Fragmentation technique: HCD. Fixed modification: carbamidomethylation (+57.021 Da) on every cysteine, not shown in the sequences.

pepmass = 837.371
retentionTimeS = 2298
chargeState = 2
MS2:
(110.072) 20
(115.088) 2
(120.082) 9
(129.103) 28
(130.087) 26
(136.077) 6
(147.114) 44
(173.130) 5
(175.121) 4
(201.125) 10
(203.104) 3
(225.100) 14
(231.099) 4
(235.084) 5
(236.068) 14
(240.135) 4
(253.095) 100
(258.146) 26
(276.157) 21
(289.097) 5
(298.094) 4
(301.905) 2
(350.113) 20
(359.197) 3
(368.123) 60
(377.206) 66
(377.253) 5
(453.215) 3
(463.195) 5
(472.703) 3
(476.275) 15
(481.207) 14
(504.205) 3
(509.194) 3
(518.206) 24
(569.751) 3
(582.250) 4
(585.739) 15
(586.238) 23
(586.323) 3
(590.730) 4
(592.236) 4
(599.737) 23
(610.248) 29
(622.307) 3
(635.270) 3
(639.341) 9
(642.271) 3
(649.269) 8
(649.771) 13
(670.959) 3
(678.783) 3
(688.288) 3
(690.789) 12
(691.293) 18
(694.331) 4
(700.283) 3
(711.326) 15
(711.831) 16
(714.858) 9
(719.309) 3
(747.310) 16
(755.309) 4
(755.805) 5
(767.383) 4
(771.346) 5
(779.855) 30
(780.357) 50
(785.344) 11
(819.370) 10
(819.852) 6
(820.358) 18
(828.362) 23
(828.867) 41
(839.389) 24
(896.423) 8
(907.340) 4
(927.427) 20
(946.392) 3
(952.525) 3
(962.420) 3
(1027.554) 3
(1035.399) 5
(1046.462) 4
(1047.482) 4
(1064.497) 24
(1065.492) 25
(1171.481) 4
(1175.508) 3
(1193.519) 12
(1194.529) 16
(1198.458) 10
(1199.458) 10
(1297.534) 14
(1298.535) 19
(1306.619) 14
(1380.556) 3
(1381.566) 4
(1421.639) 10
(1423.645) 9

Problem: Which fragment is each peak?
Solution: y1 +K 147.11; y2 +E 276.16; y3 +T 377.21; y4 +V 476.28; y5 +Y 639.34; y7 +CQ 927.43; y8 +H 1064.50; y9 +E 1193.52; y10 +L 1306.62; y11 +D 1421.64; y11 2+ 711.33; y12 2+ +H 779.86; b2 +DH 253.10; b3 +D 368.12; b4 +L 481.21; b5 +E 610.25; b6 +H 747.31; b7 +C 907.34; b8 +Q 1035.40; b8 2+ 518.21; b9 +Y 1198.46; b9 2+ 599.74; b10 +V 1297.53; b10 2+ 649.27; y1-H2O 129.10; y1-NH3 130.09; y2-H2O 258.15; y3-H2O 359.20; y5-NH3 622.31; y12-NH3 2+ 771.35; b2-H2O 235.08; b3-H2O 350.11; b4-H2O 463.20; b5-H2O 592.24; b8-H2O 2+ 509.19; b9-H2O 2+ 590.73; b11-NH3 1381.57; b11-H2O 2+ 690.79; b12-H2O 2+ 755.31; b12-NH3 2+ 755.81; a2 225.10; a4 453.22; parent-H2O 2+ 828.36; internal-VT-CO 173.13; internal-VT 201.13; internal-TE-CO 203.10; internal-TE 231.10; internal-CQ 289.10; H immonium 110.07; Y immonium 136.08; b11-H2O 2+ iso1 691.29; y11 2+ iso1 711.83; y12 2+ iso1 780.36; parent-H2O 2+ iso1 828.87; y8 iso1 1065.49; y9 iso1 1194.53; b9 iso1 1199.46; b10 iso1 1298.54

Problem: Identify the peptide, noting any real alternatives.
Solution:
1. DHDLEHCQYVTEK (near certain)

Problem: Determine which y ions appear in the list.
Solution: y1, y2, y3, y4, y5, y7, y8, y9, y10, y11 and y12.

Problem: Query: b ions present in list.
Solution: b2, b3, b4, b5, b6, b7, b8, b9 and b10.

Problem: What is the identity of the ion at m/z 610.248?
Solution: You are looking at b5 at m/z 610.248, which corresponds to the first 5 residues (DHDLE), charge 1+.